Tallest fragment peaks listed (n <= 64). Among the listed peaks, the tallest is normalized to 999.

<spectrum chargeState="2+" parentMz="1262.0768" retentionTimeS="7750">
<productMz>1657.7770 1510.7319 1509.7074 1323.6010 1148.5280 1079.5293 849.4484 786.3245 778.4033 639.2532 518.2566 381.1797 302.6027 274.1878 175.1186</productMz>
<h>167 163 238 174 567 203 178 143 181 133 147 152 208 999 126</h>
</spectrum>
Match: DLPGPEEEFSVEDTEAFIEDVR (90%)
Calculated mass: 2522.1337 Da
Error: +2.1 ppm
Assigned peaks: y1 = 175.1186; y2 = 274.1878; y4 = 518.2566; y6 = 778.4033; y7 = 849.4484; y9 = 1079.5293; y11 = 1323.6010; y13 = 1509.7074

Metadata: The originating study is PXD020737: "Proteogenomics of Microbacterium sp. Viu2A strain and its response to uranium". This one is from Microbacterium sp. Recorded for this sample: strain: Viu2A. Digested with trypsin. MS/MS acquired on Q Exactive HF.